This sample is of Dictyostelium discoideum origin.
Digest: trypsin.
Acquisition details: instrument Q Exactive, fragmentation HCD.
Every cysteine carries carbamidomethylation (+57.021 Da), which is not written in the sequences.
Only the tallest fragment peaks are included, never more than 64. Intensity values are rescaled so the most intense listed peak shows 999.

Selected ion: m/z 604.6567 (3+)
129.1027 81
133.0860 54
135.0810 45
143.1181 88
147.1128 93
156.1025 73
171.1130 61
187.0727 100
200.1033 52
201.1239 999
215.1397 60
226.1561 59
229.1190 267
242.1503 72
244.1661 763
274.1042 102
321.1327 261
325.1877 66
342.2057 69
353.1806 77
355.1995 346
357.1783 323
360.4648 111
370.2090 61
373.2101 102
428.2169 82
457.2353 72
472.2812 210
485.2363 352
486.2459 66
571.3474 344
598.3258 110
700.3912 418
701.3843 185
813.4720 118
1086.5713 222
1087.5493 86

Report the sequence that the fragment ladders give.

Precursor at m/z 604.6567 and 3+, hence neutral mass 1810.948 Da.

In the y series, reading runs from the C-terminus and begins at water plus a proton (19.018):
y1 147.1128: +128.0950 = K
y2 244.1661: +97.0533 = P
y3 373.2101: +129.0440 = E
y4 472.2812: +99.0711 = V
y5 571.3474: +99.0662 = V
y6 700.3912: +129.0438 = E
y7 813.4720: +113.0808 = L/I
y? 1086.5713: +273.0993 = a gap, perhaps C(+57.02) + L/I, or S + W
Step from the last y ion to MH+: 725.38 = a gap of unknown composition

The b series is read from the N-terminus and starts from a proton (1.007):
b2 229.1190: +228.1117 = a gap, perhaps D + L/I, or E + V, or M + P
b3 357.1783: +128.0593 = Q
b4 428.2169: +71.0386 = A
b5 485.2363: +57.0194 = G
b6 598.3258: +113.0895 = L/I

Joining the ladders at b 598.3258 and y 1086.5713: 128.07 = Q

Result: <gap 228.1117>QAGLQ<gap 273.0993>LEVVEPK, incomplete where a mass is shown. Read L as L or I.

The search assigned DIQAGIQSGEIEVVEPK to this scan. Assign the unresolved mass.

DI weighs 228.111, for the gap of 228.1117.
SGE weighs 273.096, for the gap of 273.0993.
Whole peptide: calculated 1810.931 Da, measured 1810.948.

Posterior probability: 99%
Peak annotations: {"129.1027": "y1-H2O", "143.1181": "int(GI-CO)", "147.1128": "y1", "171.1130": "int(GI)", "187.0727": "int(GE)", "200.1033": "int(QA)", "201.1239": "a2", "226.1561": "y2-H2O", "229.1190": "b2", "242.1503": "int(IQ)", "244.1661": "y2", "274.1042": "int(SGE)", "342.2057": "int(IEV)", "355.1995": "y3-H2O", "357.1783": "b3", "370.2090": "int(IQAG)", "373.2101": "y3", "428.2169": "b4", "472.2812": "y4", "485.2363": "b5", "571.3474": "y5", "598.3258": "b6", "700.3912": "y6", "813.4720": "y7", "1086.5713": "y10"}